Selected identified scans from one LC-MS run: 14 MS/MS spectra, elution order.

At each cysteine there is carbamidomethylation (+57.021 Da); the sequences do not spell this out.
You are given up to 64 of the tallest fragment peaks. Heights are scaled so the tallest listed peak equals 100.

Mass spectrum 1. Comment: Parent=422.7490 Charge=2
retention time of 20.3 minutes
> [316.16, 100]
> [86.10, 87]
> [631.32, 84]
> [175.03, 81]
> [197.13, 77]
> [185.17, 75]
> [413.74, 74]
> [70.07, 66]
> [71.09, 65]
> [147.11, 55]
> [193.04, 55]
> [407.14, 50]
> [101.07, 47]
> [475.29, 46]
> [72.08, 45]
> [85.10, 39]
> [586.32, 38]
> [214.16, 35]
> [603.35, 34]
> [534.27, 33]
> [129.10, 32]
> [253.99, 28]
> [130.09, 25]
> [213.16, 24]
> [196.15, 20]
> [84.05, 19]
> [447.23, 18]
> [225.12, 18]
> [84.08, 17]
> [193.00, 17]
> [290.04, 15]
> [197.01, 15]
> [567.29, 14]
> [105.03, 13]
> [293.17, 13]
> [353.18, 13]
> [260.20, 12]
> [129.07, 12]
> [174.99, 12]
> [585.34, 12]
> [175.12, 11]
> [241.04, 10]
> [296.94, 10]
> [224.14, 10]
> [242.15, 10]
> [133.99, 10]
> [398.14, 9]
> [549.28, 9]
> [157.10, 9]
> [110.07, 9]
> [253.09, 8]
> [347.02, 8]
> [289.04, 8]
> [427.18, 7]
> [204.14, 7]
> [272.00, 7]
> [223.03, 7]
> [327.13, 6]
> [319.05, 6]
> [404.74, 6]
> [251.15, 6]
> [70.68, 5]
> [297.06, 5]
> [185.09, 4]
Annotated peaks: 86.10 (immonium L/I), 413.74 (parent-H2O++), 147.11 (y1), 101.07 (a1), 475.29 (y5), 586.32 (y6-NH3), 214.16 (a2), 603.35 (y6), 129.10 (y1-H2O), 130.09 (y1-NH3), 84.05 (immonium Q-NH3), 225.12 (b2-NH3), 84.08 (immonium K-NH3), 567.29 (b6-H2O), 293.17 (y6-H2O++), 353.18 (b3-NH3), 260.20 (y2), 585.34 (y6-H2O), 224.14 (b2-H2O), 242.15 (b2)
Sequence: QIQGGTIK
Posterior probability: 99%
PTMs: none
Bonds covered: 4 of 7
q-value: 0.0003
Stretches of unproven order: Q1-I2, G4-T6

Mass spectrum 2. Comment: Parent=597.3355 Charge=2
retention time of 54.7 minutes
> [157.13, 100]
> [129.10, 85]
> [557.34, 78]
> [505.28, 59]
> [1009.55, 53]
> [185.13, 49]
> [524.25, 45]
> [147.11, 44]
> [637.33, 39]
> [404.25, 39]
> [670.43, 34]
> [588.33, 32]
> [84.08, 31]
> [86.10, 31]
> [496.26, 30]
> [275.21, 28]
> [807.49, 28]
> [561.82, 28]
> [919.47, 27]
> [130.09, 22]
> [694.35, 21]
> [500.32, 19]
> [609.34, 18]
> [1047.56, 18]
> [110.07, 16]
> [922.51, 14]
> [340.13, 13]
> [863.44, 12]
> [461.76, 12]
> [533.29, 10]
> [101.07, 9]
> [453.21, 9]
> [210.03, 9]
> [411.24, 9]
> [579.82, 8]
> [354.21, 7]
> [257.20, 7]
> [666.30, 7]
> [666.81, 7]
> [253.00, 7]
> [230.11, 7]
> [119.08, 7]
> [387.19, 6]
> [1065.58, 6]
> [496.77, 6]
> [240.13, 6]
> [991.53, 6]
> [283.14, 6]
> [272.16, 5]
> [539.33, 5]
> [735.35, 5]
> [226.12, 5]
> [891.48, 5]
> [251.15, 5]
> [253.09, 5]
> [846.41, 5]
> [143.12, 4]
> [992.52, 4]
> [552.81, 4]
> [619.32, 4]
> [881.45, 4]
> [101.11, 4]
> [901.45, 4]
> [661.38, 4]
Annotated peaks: 157.13 (a2), 129.10 (y1-H2O), 557.34 (y5), 505.28 (y9++), 1009.55 (y9), 185.13 (b2), 524.25 (b5), 147.11 (y1), 637.33 (b6), 404.25 (y7++), 670.43 (y6), 588.33 (parent-H2O++), 84.08 (immonium K-NH3), 86.10 (immonium L/I), 275.21 (y2), 807.49 (y7), 561.82 (y10++), 919.47 (b9), 130.09 (y1-NH3), 694.35 (b7), 500.32 (y4), 609.34 (a6), 1047.56 (b10), 110.07 (immonium H), 922.51 (y8), 340.13 (internal-SDH), 461.76 (y8++), 101.07 (immonium Q), 453.21 (internal-LSDH), 411.24 (internal-GPQK), 354.21 (internal-PQK), 257.20 (y2-H2O), 387.19 (b4), 991.53 (y9-H2O), 283.14 (internal-GPQ), 272.16 (b3), 226.12 (internal-PQ), 251.15 (internal-HI), 253.09 (internal-DH), 992.52 (y9-NH3), 552.81 (y10-H2O++), 619.32 (b6-H2O), 101.11 (immonium K), 901.45 (b9-H2O)
Sequence: ALSDHIGPQKK
Posterior probability: 99%
PTMs: none
Bonds covered: 9 of 10
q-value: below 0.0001
Stretches of unproven order: P8-Q9

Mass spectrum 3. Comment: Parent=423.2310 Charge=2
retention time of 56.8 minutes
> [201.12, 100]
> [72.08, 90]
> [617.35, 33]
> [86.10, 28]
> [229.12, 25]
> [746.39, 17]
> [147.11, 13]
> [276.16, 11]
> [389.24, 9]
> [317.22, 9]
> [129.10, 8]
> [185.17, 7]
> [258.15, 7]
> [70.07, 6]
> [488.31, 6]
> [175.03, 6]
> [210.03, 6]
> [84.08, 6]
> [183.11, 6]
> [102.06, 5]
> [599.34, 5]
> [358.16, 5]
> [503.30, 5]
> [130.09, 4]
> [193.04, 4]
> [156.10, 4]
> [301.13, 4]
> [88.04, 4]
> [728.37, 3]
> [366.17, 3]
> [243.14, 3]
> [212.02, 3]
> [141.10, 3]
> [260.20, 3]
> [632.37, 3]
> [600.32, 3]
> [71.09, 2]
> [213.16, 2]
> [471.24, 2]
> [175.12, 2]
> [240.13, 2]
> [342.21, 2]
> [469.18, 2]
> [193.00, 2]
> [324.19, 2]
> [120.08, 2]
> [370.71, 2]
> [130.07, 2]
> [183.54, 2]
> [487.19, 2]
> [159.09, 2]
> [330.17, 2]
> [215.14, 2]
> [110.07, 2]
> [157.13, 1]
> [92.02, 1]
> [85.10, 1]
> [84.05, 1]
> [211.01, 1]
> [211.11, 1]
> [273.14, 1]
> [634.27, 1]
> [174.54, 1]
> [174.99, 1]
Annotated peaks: 201.12 (a2), 72.08 (immonium V), 617.35 (y5), 86.10 (immonium L/I), 229.12 (b2), 746.39 (y6), 147.11 (y1), 317.22 (y3), 129.10 (y1-H2O), 84.08 (immonium K-NH3), 102.06 (immonium E), 358.16 (internal-NWG), 503.30 (y4), 130.09 (y1-NH3), 301.13 (internal-NW), 728.37 (y6-H2O), 260.20 (y2), 600.32 (y5-NH3), 487.19 (internal-ENWG), 159.09 (immonium W), 84.05 (immonium E-H2O), 211.11 (b2-H2O), 273.14 (internal-NW-CO)
Sequence: VENWGLK
Posterior probability: 99%
PTMs: none
Bonds covered: 6 of 6
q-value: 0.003
Stretches of unproven order: none

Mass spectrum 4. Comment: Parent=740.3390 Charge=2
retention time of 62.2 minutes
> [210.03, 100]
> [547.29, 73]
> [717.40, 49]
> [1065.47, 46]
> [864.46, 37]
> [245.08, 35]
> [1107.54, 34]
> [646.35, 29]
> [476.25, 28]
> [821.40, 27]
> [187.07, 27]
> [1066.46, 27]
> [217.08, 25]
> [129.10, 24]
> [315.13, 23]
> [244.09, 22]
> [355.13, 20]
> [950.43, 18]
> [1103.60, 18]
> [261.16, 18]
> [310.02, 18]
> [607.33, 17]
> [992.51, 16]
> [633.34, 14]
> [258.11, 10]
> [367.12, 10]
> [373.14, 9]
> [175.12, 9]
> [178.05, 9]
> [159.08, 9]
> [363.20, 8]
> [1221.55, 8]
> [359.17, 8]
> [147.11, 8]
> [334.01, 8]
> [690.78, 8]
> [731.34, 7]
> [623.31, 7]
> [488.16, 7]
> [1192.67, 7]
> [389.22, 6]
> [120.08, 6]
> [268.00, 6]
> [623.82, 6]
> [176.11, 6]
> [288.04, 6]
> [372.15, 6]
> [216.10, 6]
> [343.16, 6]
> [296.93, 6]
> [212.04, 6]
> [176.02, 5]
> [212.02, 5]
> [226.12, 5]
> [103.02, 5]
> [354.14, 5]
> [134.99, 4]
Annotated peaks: 547.29 (y5), 717.40 (y7), 864.46 (y8), 245.08 (b2), 1107.54 (y10), 646.35 (y6), 476.25 (y4), 217.08 (a2), 129.10 (y1-H2O), 244.09 (internal-QD), 355.13 (b3-H2O), 261.16 (y2), 992.51 (y9), 258.11 (internal-EQ), 373.14 (b3), 159.08 (internal-AS), 147.11 (y1), 731.34 (parent-H2O++), 488.16 (b4), 389.22 (y3), 120.08 (immonium F), 372.15 (internal-QDQ), 216.10 (internal-SQ)
Sequence: DEQDQFAVASQNK
Posterior probability: 99%
PTMs: none
Bonds covered: 11 of 12
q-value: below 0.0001
Stretches of unproven order: D1-E2

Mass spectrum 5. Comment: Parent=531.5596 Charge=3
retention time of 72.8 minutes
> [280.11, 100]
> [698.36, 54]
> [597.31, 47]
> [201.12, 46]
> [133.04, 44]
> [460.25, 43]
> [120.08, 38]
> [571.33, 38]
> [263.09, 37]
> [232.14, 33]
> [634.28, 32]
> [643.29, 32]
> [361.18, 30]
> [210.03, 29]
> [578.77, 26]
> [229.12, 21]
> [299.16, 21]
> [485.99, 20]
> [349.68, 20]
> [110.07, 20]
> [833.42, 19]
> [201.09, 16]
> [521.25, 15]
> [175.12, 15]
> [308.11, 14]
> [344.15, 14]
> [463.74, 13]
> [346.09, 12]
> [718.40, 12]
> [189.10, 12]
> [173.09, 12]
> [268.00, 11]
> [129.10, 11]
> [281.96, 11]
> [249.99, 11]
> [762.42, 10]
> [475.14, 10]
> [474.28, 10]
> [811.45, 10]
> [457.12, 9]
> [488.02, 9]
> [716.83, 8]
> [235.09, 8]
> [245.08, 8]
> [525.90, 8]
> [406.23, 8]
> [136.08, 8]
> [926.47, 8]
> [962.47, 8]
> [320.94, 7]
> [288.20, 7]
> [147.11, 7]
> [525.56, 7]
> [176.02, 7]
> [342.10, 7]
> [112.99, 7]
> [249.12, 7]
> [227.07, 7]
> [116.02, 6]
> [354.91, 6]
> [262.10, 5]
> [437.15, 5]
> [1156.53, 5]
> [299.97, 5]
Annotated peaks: 280.11 (a2), 698.36 (y6), 597.31 (y5), 201.12 (internal-DI-CO), 133.04 (a1), 460.25 (y4), 120.08 (immonium F), 232.14 (y2), 634.28 (y11-H2O++), 643.29 (y11++), 361.18 (y3), 578.77 (y10++), 229.12 (internal-DI), 299.16 (y5++), 349.68 (y6++), 110.07 (immonium H), 521.25 (y9++), 175.12 (y1), 308.11 (b2), 344.15 (internal-DDI), 463.74 (y8++), 346.09 (internal-DDD), 811.45 (y7), 716.83 (y12++), 245.08 (internal-ED), 525.90 (parent-H2O+++ isotope), 406.23 (y7++), 926.47 (y8), 525.56 (parent-H2O+++), 227.07 (internal-ED-H2O), 437.15 (b3), 1156.53 (y10)
Sequence: CFEDDDITHVEGR
Posterior probability: 99%
PTMs: only the fixed ones
Bonds covered: 12 of 12
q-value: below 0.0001
Stretches of unproven order: none

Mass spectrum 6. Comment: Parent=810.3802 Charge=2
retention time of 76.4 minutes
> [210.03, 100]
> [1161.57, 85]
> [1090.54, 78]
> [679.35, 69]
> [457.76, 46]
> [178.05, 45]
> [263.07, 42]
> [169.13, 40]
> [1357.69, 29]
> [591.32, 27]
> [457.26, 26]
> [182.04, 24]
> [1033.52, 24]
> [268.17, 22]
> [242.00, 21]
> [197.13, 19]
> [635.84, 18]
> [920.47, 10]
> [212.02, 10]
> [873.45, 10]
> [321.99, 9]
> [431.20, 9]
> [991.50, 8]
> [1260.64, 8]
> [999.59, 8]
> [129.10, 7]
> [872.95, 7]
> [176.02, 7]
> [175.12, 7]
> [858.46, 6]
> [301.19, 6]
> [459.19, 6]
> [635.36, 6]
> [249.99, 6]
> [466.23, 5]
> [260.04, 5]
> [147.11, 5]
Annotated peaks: 1161.57 (y13), 1090.54 (y12), 679.35 (y15++), 263.07 (b2), 169.13 (internal-PV-CO), 1357.69 (y15), 1033.52 (y11), 268.17 (internal-PVA), 197.13 (internal-PV), 431.20 (a4), 1260.64 (y14), 175.12 (y1), 459.19 (b4), 466.23 (b5-CH4SO)
Sequence: DM[+15.9949]PVAGGGGEAAMTALR
Posterior probability: 90%
PTMs: oxidation on M2
Bonds covered: 6 of 16
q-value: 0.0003
Stretches of unproven order: D1-M2, G7-L16

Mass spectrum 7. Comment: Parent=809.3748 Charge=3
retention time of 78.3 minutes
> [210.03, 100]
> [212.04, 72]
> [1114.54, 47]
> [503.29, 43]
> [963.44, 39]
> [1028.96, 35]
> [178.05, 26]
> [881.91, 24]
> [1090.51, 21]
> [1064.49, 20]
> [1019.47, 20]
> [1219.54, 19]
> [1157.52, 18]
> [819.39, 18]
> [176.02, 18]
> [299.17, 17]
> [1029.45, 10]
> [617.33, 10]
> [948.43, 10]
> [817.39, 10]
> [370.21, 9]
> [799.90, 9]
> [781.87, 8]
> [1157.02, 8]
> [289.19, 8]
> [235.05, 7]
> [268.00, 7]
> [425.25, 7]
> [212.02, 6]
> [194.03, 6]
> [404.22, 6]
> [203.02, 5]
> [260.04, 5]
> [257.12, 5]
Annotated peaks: 963.44 (y19++), 1028.96 (y20++), 881.91 (y18++), 1090.51 (y12), 1064.49 (y21++), 1019.47 (y11), 1219.54 (y13), 1157.52 (y23++ isotope), 819.39 (y9), 299.17 (b3), 617.33 (y7), 948.43 (y10), 817.39 (y17++), 370.21 (b4), 781.87 (y16++), 1157.02 (y23++), 289.19 (y3), 404.22 (y4), 257.12 (internal-GQA)
Sequence: LGQAMYEASQKEAAESDAAADAAK
Posterior probability: 99%
PTMs: none
Bonds covered: 15 of 23
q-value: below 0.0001
Stretches of unproven order: G2-Q3, S9-K11, S16-D17, A22-K24

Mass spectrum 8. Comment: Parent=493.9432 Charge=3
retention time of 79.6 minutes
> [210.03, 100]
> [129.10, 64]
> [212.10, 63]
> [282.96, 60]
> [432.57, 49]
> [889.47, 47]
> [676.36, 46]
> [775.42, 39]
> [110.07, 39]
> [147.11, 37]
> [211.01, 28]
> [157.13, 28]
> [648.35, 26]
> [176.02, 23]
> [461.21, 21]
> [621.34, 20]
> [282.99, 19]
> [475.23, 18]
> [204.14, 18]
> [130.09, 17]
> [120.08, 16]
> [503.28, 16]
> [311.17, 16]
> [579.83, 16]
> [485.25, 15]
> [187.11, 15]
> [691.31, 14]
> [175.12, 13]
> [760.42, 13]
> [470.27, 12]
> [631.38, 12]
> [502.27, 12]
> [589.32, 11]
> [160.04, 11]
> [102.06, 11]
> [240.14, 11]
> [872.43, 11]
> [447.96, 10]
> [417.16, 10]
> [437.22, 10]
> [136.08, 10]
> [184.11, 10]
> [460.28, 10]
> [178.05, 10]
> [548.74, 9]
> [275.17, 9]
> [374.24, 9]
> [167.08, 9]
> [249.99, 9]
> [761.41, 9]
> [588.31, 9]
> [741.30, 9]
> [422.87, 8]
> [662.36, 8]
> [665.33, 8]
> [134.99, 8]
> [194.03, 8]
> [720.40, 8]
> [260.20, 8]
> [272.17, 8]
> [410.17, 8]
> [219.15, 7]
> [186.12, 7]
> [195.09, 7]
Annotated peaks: 129.10 (y1-H2O), 432.57 (y12+++), 110.07 (immonium H), 147.11 (y1), 157.13 (a2), 648.35 (y12++), 621.34 (b6), 204.14 (y2), 130.09 (y1-NH3), 503.28 (y5), 311.17 (b6++), 579.83 (y11++), 187.11 (y2-NH3), 760.42 (y7), 470.27 (y13+++), 631.38 (y6), 102.06 (immonium E), 437.22 (internal-LHGE), 275.17 (y3), 374.24 (y4), 720.40 (b7), 186.12 (y2-H2O)
Sequence: ALHGELVEKEVAGK
Posterior probability: 99%
PTMs: none
Bonds covered: 11 of 13
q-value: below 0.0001
Stretches of unproven order: G4-L6

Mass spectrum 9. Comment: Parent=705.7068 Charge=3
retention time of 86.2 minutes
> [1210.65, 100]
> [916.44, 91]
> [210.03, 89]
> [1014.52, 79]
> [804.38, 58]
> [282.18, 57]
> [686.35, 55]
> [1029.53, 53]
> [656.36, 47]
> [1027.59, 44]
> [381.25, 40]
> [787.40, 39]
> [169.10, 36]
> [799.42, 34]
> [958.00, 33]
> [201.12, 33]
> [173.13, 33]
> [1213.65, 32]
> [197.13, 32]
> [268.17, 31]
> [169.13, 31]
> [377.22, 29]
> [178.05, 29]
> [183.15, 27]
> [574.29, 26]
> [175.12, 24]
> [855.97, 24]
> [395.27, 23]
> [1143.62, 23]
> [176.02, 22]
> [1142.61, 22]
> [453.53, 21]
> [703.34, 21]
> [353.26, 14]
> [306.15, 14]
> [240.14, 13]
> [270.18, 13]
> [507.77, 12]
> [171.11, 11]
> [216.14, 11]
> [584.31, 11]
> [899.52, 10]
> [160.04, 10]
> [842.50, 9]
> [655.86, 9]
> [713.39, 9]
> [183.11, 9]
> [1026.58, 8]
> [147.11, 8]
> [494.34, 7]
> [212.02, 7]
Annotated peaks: 1210.65 (y11), 1014.52 (y9), 804.38 (y7), 799.42 (y15++), 958.00 (y18++), 201.12 (b2), 173.13 (a2), 574.29 (y5), 175.12 (y1), 855.97 (y16++), 703.34 (y6), 306.15 (internal-TGF), 240.14 (b3-H2O), 507.77 (y9++), 713.39 (y13++), 183.11 (b2-H2O)
Sequence: VTGFLGDSKPVPITEAEAQR
Posterior probability: 99%
PTMs: none
Bonds covered: 10 of 19
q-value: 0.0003
Stretches of unproven order: V1-T2, G3-F4, G6-D7, S8-K9, P10-V11, P12-I13, A16-Q19
Likely interfering peptide: VPALIETPEDVAR, 2+, precursor 705.39. Ions: 197.13 (b2), 268.17 (b3), 381.25 (b4), 494.34 (b5), 686.35 (y6), 787.40 (y7), 916.44 (y8), 1029.53 (y9), 1142.61 (y10), 1213.65 (y11)

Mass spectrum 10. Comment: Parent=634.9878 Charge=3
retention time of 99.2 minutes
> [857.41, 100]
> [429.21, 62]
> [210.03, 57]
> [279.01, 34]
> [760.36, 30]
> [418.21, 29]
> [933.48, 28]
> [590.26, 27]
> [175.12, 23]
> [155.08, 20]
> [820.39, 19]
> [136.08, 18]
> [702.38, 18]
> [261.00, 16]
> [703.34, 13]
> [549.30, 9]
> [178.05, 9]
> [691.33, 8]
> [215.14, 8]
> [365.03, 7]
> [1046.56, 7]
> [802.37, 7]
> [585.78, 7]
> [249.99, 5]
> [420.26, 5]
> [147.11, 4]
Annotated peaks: 857.41 (y9), 429.21 (y9++), 760.36 (y8), 418.21 (y4), 933.48 (b8), 590.26 (y6), 175.12 (y1), 155.08 (internal-PG), 820.39 (b7), 136.08 (immonium Y), 703.34 (y7), 215.14 (a2), 1046.56 (b9), 802.37 (b7-H2O)
Sequence: ELNDKGYIIPGLGDAGDR
Posterior probability: 90%
PTMs: none
Bonds covered: 8 of 17
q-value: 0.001
Stretches of unproven order: E1-Y7, G13-D14, A15-D17

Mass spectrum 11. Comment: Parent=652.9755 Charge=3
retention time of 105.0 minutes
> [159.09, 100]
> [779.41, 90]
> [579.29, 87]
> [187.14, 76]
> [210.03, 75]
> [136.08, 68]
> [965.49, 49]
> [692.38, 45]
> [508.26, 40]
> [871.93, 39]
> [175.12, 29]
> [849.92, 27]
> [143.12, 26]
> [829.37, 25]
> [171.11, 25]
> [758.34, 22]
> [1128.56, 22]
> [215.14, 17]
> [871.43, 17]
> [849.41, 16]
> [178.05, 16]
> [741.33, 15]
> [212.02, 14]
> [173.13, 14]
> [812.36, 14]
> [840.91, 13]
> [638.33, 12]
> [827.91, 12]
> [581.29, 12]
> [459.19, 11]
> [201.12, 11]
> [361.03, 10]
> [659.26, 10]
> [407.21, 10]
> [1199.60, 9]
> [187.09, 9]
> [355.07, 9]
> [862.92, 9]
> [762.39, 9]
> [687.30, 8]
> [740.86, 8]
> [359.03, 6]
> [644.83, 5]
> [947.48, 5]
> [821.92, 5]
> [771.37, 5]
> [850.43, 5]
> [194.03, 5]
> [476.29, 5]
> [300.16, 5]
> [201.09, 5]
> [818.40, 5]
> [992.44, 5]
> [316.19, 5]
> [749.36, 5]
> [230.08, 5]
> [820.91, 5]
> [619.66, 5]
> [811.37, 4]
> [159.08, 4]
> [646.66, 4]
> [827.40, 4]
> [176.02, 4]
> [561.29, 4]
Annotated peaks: 159.09 (immonium W), 779.41 (y7), 579.29 (y5), 136.08 (immonium Y), 965.49 (y8), 692.38 (y6), 508.26 (y4), 175.12 (y1), 143.12 (a2), 829.37 (b9), 171.11 (b2), 758.34 (b8), 1128.56 (y9), 173.13 (internal-SI-CO), 201.12 (internal-SI), 407.21 (y3), 1199.60 (y10), 762.39 (y7-NH3), 687.30 (b7), 947.48 (y8-H2O), 300.16 (b3), 201.09 (internal-AE), 992.44 (b10), 230.08 (internal-DN), 159.08 (internal-AS), 561.29 (y5-H2O)
Sequence: VAEASDNAAYWSIATTMR
Posterior probability: 99%
PTMs: none
Bonds covered: 12 of 17
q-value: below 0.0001
Stretches of unproven order: V1-A2, A4-N7, T16-M17

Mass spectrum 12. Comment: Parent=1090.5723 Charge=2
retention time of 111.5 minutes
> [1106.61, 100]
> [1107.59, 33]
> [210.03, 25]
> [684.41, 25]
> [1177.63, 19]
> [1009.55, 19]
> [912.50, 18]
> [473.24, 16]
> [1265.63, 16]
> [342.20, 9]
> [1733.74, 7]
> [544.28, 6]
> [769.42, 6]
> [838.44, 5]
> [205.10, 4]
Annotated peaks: 1106.61 (y10), 684.41 (y6), 1177.63 (y11), 1009.55 (y9), 912.50 (y8), 342.20 (b3), 769.42 (b7), 838.44 (b8-H2O)
Sequence: VIEIADQSFAPPPMPLQQAK
Posterior probability: 90%
PTMs: none
Bonds covered: 7 of 19
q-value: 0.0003
Stretches of unproven order: V1-E3, I4-Q7, S8-F9, P13-M14, P15-K20

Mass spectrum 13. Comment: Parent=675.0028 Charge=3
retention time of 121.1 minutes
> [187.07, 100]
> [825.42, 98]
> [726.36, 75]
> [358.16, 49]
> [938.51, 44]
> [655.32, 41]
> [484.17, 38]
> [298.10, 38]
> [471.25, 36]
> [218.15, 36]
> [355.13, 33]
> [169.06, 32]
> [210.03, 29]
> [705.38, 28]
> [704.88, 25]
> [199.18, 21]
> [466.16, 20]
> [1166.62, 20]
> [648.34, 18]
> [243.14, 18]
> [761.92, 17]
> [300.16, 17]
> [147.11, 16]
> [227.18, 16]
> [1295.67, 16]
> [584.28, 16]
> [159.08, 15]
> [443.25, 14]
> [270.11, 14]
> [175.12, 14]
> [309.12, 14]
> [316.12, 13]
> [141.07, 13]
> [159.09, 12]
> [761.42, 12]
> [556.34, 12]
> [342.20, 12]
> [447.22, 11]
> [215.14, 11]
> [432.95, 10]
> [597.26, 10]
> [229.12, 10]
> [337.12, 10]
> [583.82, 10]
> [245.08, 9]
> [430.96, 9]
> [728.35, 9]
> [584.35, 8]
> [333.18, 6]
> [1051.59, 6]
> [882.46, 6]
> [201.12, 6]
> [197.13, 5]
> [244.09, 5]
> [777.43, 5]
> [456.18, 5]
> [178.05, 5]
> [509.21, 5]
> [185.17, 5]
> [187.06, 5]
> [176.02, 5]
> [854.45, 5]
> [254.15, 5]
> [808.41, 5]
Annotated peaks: 187.07 (b2), 825.42 (y8), 726.36 (y7), 358.16 (internal-LED), 938.51 (y9), 655.32 (y6), 484.17 (b5-H2O), 298.10 (b3-H2O), 471.25 (internal-ILED), 218.15 (y2), 355.13 (b4-H2O), 169.06 (b2-H2O), 705.38 (y13++ isotope), 704.88 (y13++), 199.18 (internal-IL-CO), 1166.62 (y11), 648.34 (y12++), 243.14 (internal-EI), 761.92 (y14++ isotope), 300.16 (internal-GEI), 147.11 (y1), 227.18 (internal-IL), 1295.67 (y12), 584.28 (y5), 159.08 (a2), 316.12 (b3), 761.42 (y14++), 342.20 (internal-DLI), 447.22 (y4), 215.14 (internal-EI-CO), 597.26 (b6-H2O), 229.12 (internal-DL), 583.82 (y11++), 245.08 (internal-ED), 728.35 (b7), 333.18 (y3), 1051.59 (y10), 201.12 (y2-NH3), 244.09 (internal-GEG), 854.45 (y16++)
Sequence: EGEGEILEDLIVAAHNDAK
Posterior probability: 99%
PTMs: none
Bonds covered: 16 of 18
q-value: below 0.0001
Stretches of unproven order: E1-G2, G4-E5

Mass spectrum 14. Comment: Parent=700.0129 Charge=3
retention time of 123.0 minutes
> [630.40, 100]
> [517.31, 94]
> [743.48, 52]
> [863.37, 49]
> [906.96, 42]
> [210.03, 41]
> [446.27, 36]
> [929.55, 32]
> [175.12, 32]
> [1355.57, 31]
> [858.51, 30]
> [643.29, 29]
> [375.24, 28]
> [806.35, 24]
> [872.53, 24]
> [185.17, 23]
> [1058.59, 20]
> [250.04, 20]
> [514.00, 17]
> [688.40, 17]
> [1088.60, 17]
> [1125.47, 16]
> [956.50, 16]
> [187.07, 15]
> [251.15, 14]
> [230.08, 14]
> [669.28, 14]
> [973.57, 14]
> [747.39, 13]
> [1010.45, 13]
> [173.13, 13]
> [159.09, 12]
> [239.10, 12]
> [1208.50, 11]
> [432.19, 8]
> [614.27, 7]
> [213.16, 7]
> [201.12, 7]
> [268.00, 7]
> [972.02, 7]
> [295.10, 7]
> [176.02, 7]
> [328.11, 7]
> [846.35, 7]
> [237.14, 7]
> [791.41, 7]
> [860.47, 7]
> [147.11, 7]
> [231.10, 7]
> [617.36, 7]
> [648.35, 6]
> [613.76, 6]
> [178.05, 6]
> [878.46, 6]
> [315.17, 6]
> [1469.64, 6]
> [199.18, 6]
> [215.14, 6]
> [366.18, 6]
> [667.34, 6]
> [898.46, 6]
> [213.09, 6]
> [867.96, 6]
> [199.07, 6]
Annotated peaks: 630.40 (y6), 517.31 (y5), 743.48 (y7), 863.37 (b7), 446.27 (y4), 175.12 (y1), 1355.57 (b11), 643.29 (b5), 375.24 (y3), 806.35 (b6), 872.53 (y8), 1088.60 (y10), 1125.47 (b9), 251.15 (b2), 230.08 (internal-DN), 669.28 (b11-H2O++), 973.57 (y9), 1010.45 (b8), 173.13 (internal-SI-CO), 1208.50 (b10-H2O), 432.19 (b7++), 201.12 (internal-SI), 846.35 (b7-NH3), 231.10 (internal-TE), 613.76 (b10++), 213.09 (internal-TE-H2O)
Sequence: HIYDNYGFDTEILAASIR
Posterior probability: 99%
PTMs: none
Bonds covered: 13 of 17
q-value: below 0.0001
Stretches of unproven order: H1-I2, Y3-N5, S16-I17

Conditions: Protein cleavage by trypsin. Measured on Q Exactive.